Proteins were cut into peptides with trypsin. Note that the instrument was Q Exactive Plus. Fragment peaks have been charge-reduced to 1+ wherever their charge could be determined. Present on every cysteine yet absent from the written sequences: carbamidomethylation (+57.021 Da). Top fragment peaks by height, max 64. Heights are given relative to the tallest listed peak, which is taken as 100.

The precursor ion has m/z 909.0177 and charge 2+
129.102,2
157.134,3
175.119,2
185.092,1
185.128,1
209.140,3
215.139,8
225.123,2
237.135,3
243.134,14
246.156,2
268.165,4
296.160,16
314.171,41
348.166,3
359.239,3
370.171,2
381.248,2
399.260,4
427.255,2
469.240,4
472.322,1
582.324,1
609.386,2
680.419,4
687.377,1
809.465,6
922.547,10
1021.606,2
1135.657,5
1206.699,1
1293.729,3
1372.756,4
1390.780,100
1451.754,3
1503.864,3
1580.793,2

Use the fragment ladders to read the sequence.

In neutral form, the 2+ precursor at m/z 909.0177 has a mass of 1816.021 Da.

From a start of water plus a proton (19.018), the y ions read from the C-terminal end:
y1 175.119: +156.101 = R
y2 246.156: +71.037 = A
y3 359.239: +113.083 = L/I
y4 472.322: +113.083 = L/I
y5 609.386: +137.064 = H
y6 680.419: +71.033 = A
y7 809.465: +129.046 = E
y8 922.547: +113.082 = L/I
y9 1021.606: +99.059 = V
y10 1135.657: +114.051 = N
y11 1206.699: +71.042 = A
y12 1293.729: +87.030 = S
y13 1390.780: +97.051 = P
y14 1503.864: +113.084 = L/I
Gap between the last y ion and the whole peptide (MH+): 313.16 = unidentified residues

Take a proton (1.007) as the start and read the b series from the N-terminus:
b2 243.134: +242.127 = a gap that could be E + L/I, or K + N
b3 314.171: +71.037 = A
b4 427.255: +113.084 = L/I

From these steps alone: [gap 242.127]ALPSANVLEAHLLAR. Mass does not tell L from I, so L stands for either.

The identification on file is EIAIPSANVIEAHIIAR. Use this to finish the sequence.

242.127 Da is EI, whose residues add up to 242.127.
Calculated mass 1816.021 Da; observed 1816.021 Da.

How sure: confident
Peak assignments: 157.134 -> int IA-CO; 175.119 -> y1+; 185.092 -> int PS; 185.128 -> int IA; 215.139 -> a2+; 225.123 -> b2-H2O+; 243.134 -> b2+; 246.156 -> y2+; 296.160 -> b3-H2O+; 314.171 -> b3+; 359.239 -> y3+; 370.171 -> int PSAN; 399.260 -> a4+; 427.255 -> b4+; 469.240 -> int PSANV; 472.322 -> y4+; 582.324 -> int PSANVI; 609.386 -> y5+; 680.419 -> y6+; 687.377 -> y13-NH3++; 809.465 -> y7+; 922.547 -> y8+; 1021.606 -> y9+; 1135.657 -> y10+; 1206.699 -> y11+; 1293.729 -> y12+; 1390.780 -> y13+; 1503.864 -> y14+